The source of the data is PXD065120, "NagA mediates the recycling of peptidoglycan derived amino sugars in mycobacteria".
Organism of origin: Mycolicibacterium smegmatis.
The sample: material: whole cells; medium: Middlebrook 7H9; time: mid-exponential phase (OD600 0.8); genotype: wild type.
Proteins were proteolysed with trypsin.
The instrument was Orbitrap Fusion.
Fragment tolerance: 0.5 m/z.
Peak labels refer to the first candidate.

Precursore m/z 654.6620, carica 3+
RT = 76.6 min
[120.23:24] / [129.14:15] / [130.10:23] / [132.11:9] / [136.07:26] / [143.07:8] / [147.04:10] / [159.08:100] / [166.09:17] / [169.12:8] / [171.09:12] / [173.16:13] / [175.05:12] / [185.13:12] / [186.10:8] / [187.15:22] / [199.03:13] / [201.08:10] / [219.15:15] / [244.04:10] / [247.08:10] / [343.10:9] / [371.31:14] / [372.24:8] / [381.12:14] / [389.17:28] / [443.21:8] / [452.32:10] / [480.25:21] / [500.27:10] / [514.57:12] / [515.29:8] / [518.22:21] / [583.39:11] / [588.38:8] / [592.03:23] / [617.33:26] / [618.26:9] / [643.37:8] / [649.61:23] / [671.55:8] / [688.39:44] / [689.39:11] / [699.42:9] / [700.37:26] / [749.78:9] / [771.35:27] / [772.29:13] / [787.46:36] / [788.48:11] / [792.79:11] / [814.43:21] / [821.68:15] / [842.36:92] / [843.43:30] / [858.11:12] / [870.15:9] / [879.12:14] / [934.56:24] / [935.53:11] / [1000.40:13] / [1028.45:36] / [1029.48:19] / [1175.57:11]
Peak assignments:
imm(F)	120.23
a1 or y1-H2O	129.14
y1-NH3	130.10
y1	147.04
imm(W)	159.08
y4	389.17
y5-H2O	500.27
y5	518.22
b10++	588.38
y6	617.33
y6 iso1	618.26
y7	688.39
y7 iso1	689.39
b6	700.37
b7	771.35
b7 iso1	772.29
y8	787.46
y8 iso1	788.48
a8	814.43
b8	842.36
b8 iso1	843.43
y9	934.56
y9 iso1	935.53
b9	1028.45
b9 iso1	1029.48
b10	1175.57
Peptide: RVDAEEAAWFVAVEGGQK [99%]
Molecular formula: C87H132N24O28
Monoisotopic mass: 1960.9643 Da
Error: -0.1 ppm
Matched intensity: 59%
Neutral mass: 1960.964 Da